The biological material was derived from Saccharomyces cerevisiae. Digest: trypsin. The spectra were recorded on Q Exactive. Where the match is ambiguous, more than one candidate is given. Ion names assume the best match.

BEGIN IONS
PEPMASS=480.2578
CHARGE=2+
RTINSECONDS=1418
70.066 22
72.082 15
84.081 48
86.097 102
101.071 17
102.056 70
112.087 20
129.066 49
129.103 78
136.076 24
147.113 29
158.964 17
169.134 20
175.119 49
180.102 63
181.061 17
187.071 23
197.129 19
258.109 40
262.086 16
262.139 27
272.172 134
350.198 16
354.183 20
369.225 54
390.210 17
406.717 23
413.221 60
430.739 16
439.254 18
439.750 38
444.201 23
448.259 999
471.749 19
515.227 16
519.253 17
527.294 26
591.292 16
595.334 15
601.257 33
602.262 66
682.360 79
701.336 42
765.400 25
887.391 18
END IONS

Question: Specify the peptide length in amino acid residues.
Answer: The peptide is 8 residues long.

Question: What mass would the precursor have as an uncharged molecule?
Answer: 958.501 Da = 2 × (m/z − 1.00728).

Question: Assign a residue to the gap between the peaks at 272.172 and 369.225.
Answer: Observed 97.053, residue mass 97.053, matched to proline (P).

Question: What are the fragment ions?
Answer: y1 +R (175.119), y2 +P (272.172), y3 +P (369.225), y6²⁺ +SSR (350.198), b5 (591.292), y5-NH3 (595.334), y6-NH3 (682.360), b2-CH4SO (197.129), b5-CH4SO (527.294), p-CH4SO²⁺ (448.259), p-NH3²⁺ (471.749), immonium P (70.066), immonium L/I (86.097), immonium R-NH3 (112.087)

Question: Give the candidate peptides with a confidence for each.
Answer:
* LM[+15.9949]SSRPPR, confident, 99%

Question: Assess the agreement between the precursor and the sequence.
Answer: Expected m/z 480.2582; deviation -0.8 ppm.